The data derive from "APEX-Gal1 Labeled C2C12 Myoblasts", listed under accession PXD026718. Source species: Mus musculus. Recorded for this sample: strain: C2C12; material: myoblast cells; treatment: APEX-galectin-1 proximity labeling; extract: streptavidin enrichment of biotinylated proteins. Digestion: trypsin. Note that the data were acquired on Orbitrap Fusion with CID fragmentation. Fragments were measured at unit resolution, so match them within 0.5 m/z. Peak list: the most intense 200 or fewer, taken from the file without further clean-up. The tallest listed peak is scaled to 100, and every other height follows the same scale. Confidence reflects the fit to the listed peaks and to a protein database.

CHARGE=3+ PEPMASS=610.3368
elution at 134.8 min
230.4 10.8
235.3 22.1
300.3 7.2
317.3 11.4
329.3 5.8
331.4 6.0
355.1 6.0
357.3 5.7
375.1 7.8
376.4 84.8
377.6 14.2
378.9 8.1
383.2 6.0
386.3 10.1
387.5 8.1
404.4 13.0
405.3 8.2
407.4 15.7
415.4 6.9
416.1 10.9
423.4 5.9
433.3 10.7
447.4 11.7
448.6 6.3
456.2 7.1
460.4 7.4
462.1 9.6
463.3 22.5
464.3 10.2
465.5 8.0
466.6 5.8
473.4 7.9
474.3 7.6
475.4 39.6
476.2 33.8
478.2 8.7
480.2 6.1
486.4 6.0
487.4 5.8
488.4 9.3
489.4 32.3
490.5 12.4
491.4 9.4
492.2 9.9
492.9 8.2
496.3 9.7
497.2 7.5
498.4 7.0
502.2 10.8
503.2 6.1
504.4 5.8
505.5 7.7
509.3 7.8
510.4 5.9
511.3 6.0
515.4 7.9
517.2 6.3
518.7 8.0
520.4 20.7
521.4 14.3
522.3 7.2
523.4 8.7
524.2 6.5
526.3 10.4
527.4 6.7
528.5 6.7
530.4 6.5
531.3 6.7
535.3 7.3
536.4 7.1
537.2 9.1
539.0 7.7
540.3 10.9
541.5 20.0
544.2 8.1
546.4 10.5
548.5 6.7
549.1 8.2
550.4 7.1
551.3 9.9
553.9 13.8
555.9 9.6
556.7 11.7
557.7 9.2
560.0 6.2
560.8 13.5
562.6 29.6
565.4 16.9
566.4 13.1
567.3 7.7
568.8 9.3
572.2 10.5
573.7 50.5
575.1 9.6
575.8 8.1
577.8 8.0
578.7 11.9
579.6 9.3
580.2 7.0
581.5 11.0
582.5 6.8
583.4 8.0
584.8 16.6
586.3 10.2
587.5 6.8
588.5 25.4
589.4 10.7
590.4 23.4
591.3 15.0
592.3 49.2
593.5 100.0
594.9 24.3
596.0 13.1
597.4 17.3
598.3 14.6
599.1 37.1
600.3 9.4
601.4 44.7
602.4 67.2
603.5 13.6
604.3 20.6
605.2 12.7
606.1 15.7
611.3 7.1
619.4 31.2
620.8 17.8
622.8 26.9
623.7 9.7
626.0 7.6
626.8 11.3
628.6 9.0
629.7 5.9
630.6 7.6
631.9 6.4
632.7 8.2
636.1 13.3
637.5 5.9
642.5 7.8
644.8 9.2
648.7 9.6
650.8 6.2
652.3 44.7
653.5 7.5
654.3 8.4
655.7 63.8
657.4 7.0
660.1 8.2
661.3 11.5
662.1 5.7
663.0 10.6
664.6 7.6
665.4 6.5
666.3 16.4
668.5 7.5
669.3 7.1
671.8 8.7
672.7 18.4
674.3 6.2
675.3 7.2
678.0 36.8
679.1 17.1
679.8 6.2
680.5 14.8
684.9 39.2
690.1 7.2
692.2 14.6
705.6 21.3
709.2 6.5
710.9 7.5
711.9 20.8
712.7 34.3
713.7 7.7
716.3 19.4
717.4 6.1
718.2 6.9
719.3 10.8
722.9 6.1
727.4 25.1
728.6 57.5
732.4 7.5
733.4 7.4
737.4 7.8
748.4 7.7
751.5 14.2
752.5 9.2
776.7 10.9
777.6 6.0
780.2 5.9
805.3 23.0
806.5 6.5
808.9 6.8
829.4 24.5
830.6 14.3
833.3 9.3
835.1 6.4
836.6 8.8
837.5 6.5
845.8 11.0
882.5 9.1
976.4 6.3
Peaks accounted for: 376.4 y1, 655.7 y9^2, 601.4 b6-H2O, 475.4 y2, 678.0 b12^2, 619.4 b6, 805.3 y12^2, 520.4 b5, 716.3 b7, 407.4 b4, 606.1 y8^2, 377.6 y1 iso1, 776.7 y11^2, 732.4 y4, 717.4 b7 iso1
Shortlist:
1. YGGELVPHFPAWVK(tmt) (prob. 99%)
Modified residues: a TMT 6/10/11-plex tag on K14 | Elemental formula: C87[13C]4H130N19[15N]O20 | Mass error: +0.6 ppm | Matched intensity: 16% | Cleavages seen: 9 of 13 | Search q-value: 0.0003 | Protein match: Filamin-B (Flnb, Q80X90) | Organism: Mus musculus